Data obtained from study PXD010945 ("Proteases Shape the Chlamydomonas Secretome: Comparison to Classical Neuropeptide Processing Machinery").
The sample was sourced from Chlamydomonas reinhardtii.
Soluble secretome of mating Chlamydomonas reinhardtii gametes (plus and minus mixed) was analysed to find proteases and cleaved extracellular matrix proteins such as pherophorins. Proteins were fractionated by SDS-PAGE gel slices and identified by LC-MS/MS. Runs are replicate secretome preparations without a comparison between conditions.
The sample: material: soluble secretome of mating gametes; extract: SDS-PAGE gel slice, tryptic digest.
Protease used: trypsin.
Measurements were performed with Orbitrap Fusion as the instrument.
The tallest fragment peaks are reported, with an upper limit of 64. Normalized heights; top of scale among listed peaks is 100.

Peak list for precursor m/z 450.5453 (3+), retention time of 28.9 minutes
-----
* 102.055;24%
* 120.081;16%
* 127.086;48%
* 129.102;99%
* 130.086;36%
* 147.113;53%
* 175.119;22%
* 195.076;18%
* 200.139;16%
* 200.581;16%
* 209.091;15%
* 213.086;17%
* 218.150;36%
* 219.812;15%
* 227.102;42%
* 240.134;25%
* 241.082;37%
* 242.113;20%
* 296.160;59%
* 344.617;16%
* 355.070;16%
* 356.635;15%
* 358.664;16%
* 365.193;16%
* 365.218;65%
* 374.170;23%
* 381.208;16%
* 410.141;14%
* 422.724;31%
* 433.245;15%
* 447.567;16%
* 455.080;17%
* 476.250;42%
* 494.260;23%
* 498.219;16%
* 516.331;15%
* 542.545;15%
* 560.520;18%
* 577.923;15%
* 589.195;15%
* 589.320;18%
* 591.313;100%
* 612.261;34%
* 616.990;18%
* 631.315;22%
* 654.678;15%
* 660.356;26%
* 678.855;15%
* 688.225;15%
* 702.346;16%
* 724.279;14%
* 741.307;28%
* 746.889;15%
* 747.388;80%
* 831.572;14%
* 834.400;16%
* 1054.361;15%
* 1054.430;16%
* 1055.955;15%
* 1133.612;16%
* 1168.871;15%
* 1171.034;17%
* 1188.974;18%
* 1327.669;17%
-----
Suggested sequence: EEEKNEPEFAK
Certainty: very high, 99%
Mods: none | Error: -0.4 ppm | Matched intensity: 46% | Bond coverage: 6 of 10 | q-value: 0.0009 | Observed mass: 1348.614 Da
Peak identities: {"a1+": 102.055, "F immonium": 120.081, "y1-H2O+": 129.102, "y1-NH3+": 130.086, "y1+": 147.113, "y2-H2O+": 200.139, "y2+": 218.150, "b2-H2O+": 241.082, "y5++": 296.160, "y3+": 365.218, "internal-PEF": 374.170, "y4-H2O+": 476.250, "y4+": 494.260, "b4-H2O+": 498.219, "y5+": 591.313, "b5-H2O+": 612.261, "y6-H2O+": 702.346, "b6-H2O+": 741.307, "y7+": 834.400}